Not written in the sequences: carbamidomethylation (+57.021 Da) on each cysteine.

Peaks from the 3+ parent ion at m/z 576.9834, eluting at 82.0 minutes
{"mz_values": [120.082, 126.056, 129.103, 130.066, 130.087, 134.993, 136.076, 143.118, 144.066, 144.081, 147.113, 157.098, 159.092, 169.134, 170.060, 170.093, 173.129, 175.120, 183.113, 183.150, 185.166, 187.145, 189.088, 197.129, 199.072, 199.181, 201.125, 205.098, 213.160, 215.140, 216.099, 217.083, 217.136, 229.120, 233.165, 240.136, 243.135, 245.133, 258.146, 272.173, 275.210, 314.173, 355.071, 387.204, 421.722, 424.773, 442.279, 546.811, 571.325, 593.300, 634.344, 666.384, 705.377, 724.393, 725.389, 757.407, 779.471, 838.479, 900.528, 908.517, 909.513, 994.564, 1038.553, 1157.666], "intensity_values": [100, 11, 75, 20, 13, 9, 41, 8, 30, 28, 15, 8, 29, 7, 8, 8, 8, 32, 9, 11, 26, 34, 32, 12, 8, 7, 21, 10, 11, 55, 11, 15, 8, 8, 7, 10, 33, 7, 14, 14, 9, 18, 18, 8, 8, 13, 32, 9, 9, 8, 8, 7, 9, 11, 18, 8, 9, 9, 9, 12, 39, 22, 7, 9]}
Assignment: DTFGVTISQIDLYKK picked at isotope +1 (strong)
Assigned peaks: 120.082 [imm. F], 129.103 [y1-H2O], 130.087 [y1-NH3], 136.076 [imm. Y], 147.113 [y1], 189.088 [a2], 199.072 [b2-H2O], 217.083 [b2], 240.136 [int. GVT-H2O], 258.146 [int. GVT], 275.210 [y2], 666.384 [y5], 779.471 [y6], 994.564 [y8]

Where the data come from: The study covers Candidatus Kuenenia stuttgartensis and Candidatus Brocadia sapporoensis. Recorded for this sample: material: enrichment culture biomass. Enzyme used for proteolysis: trypsin. Acquired on Q Exactive with HCD.